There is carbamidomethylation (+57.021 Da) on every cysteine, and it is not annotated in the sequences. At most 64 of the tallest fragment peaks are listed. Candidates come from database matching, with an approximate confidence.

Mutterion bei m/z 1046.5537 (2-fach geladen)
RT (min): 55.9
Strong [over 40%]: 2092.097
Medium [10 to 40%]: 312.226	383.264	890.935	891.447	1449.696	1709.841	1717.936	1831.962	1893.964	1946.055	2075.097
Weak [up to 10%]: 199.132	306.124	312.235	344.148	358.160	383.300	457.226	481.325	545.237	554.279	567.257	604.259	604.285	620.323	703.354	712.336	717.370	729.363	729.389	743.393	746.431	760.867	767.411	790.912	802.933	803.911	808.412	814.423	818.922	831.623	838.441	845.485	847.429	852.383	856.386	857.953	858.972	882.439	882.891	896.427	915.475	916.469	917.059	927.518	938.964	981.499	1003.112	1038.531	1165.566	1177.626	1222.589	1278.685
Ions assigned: 312.226 -> b3 | 358.160 -> y3-H2O | 383.264 -> b4 | 457.226 -> IDLD internal | 545.237 -> PSCSL internal | 554.279 -> PIDLD internal | 604.285 -> y5 | 717.370 -> y6 | 814.423 -> b8 | 858.972 -> b16++ | 890.935 -> y16++ | 915.475 -> y8 | 916.469 -> b17++ | 1177.626 -> b11 | 1278.685 -> b12 | 1709.841 -> y15 | 1831.962 -> b17 | 1893.964 -> y17 | 2092.097 -> precursor
Candidates:
* VVLAPSCSLLHTPIDLDLE, 99%
Modified residues: only the fixed ones
Chemical formula: C93H154N22O30S
Theoretical neutral mass: 2091.0922 Da
Precursor error: +0.3 ppm
Backbone bonds with an ion: 10 of 18
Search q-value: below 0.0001
Taxon: Caulobacter vibrioides
Termini: one end was not made by the enzyme
Order taken from the database: P5-S8, L9-H11, D15-L16, L18-E19

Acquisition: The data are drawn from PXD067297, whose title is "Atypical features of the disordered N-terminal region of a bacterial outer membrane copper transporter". Sample from Caulobacter vibrioides NA1000. Conditions of this sample: strain: NA1000; medium: PYE. The peptides come from proteins digested with trypsin. The peptides were measured on timsTOF Pro.